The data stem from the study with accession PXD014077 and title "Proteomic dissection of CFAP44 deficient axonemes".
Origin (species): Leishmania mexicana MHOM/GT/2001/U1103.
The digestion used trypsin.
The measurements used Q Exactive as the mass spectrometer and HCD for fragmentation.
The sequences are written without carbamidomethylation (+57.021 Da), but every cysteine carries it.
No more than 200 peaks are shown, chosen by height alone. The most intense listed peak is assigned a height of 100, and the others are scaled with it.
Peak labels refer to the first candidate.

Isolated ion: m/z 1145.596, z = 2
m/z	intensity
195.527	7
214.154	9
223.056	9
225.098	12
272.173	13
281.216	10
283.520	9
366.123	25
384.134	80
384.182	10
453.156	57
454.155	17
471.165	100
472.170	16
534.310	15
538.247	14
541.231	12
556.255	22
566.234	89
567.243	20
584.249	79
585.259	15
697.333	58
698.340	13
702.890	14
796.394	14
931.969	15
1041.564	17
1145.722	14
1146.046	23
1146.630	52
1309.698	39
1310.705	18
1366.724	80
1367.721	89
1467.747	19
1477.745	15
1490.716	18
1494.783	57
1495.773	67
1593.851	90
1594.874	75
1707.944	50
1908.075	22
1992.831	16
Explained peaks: [(225.098, "internal HS"), (272.173, "y2"), (366.123, "b3-H2O"), (384.134, "b3"), (453.156, "b4-H2O"), (454.155, "b4-H2O isotope"), (471.165, "b4"), (472.170, "b4 isotope"), (534.310, "y4"), (556.255, "a5"), (566.234, "b5-H2O"), (584.249, "b5"), (697.333, "b6"), (698.340, "b6 isotope"), (796.394, "b7"), (1309.698, "y12"), (1310.705, "y12 isotope"), (1366.724, "y13"), (1367.721, "y13 isotope"), (1477.745, "y14-NH3"), (1494.783, "y14"), (1593.851, "y15")]
Hits:
1. DMHSLIVQGPGNVSALHVYPR: confident, 99%
Modified residues: none
Share of listed intensity explained: 66%
Bond coverage: 9 of 20
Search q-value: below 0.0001
From protein: Coiled-coil domain-containing protein 135 (LMXM_05_1020, E9AKK8)
Residues: 580-600
Neutral mass: 2289.177 Da
Stretches of unproven order: D1-H3, P10-H17, V18-Y19, P20-R21